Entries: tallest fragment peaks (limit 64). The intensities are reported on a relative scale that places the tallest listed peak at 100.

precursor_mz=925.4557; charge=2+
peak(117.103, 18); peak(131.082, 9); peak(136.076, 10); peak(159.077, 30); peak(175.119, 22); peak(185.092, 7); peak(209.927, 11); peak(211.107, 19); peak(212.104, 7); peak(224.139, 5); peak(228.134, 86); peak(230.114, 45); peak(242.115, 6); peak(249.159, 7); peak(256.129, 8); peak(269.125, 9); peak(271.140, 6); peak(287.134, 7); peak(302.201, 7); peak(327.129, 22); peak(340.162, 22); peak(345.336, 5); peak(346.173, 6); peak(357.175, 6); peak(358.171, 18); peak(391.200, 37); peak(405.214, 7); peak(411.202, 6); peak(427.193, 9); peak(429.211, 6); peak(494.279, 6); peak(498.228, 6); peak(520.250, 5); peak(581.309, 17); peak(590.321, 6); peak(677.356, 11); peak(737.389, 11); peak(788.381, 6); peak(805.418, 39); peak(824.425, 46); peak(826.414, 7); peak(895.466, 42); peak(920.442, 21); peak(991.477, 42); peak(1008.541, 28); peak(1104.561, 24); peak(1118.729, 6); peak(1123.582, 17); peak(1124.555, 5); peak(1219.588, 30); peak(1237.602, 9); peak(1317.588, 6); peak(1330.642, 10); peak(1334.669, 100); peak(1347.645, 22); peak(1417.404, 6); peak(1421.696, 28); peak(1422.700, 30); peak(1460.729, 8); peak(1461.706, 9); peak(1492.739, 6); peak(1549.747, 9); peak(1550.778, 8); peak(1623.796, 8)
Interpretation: SAAAGASPNDLASGVSATFR
Match confidence: 99%
PTMs: none | Formula: C77H124N24O29 | Bond coverage: 15 of 19 | Organism: Phaeodactylum tricornutum | Precursor neutral mass: 1848.897 Da
Annotation: 131.082 is a2 | 159.077 is b2 | 175.119 is y1 | 185.092 is internal SP | 212.104 is b3-H2O | 230.114 is b3 | 256.129 is internal ASP | 271.140 is internal AAAG | 287.134 is internal AGAS | 327.129 is internal PND | 340.162 is b5-H2O | 358.171 is b5 | 411.202 is b6-H2O | 429.211 is b6 | 494.279 is y4 | 498.228 is b7-H2O | 581.309 is y5 | 737.389 is y7 | 824.425 is y8 | 895.466 is y9 | 1008.541 is y10 | 1123.582 is y11 | 1219.588 is y12-H2O | 1237.602 is y12 | 1334.669 is y13 | 1421.696 is y14 | 1422.700 is y14 iso1 | 1492.739 is y15 | 1549.747 is y16

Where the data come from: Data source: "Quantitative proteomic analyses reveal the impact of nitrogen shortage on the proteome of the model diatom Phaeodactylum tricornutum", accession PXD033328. In terms of species, the sample is from Phaeodactylum tricornutum. Conditions of this sample: strain: Pt1 CCMP2561; material: cells; time: 7 days. Peptides were generated by digestion with trypsin. The instrument was Q Exactive HF, and the fragmentation method was HCD.